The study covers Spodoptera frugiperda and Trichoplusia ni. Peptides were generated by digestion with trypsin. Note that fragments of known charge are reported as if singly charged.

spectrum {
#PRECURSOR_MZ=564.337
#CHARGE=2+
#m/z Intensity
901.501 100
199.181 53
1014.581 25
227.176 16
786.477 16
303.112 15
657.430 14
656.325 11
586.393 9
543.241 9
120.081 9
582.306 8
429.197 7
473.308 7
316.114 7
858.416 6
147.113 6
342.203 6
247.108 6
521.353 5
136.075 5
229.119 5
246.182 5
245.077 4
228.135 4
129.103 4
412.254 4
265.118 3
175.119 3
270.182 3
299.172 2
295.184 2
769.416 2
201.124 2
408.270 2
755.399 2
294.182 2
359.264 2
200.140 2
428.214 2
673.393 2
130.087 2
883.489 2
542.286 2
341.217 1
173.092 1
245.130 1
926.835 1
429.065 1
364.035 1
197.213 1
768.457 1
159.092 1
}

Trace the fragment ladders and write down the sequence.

Precursor m/z 564.337, charge 2+, neutral mass 1126.659 Da.

y series, C-terminal residue first, counted from water plus a proton (19.018):
y1 147.113: +128.095 = K
y2 246.182: +99.069 = V
y3 359.264: +113.082 = L/I
y4 473.308: +114.044 = N
y5 586.393: +113.085 = L/I
y6 657.430: +71.037 = A
y7 786.477: +129.047 = E
y8 901.501: +115.024 = D
y9 1014.581: +113.080 = L/I
End of the y ladder to MH+: 113.09 = L/I

b-ion ladder, read starting at the N-terminus, from a single proton (1.007):
b2 227.176: +226.169 = tentatively L/I + L/I
b3 342.203: +115.027 = D
b5 542.286: +200.083 = possibly A + E
b7 769.416: +227.130 = possibly A + R, or L/I + N, or Q + V
End of the b ladder to MH+ - H2O: 340.24 = a stretch that the mass alone does not identify

With a calculated mass of 1126.660 Da, LLDEALNIVK is the matched peptide. These steps cannot tell L from I.

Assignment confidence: firm
Fragment annotation: 129.103 [y1-H2O], 130.087 [y1-NH3], 147.113 [y1], 199.181 [a2], 200.140 [int(LN-CO)], 201.124 [int(LD-CO)], 227.176 [b2], 228.135 [int(LN)], 229.119 [int(LD)], 245.077 [int(DE)], 246.182 [y2], 299.172 [int(ALN)], 316.114 [int(DEA)], 341.217 [int(LNI)], 342.203 [b3], 359.264 [y3], 412.254 [int(ALNI)], 428.214 [int(EALN)], 429.197 [int(LDEA)], 473.308 [y4], 542.286 [b5], 586.393 [y5], 657.430 [y6], 768.457 [y7-H2O], 769.416 [b7], 786.477 [y7], 883.489 [y8-H2O], 901.501 [y8], 1014.581 [y9]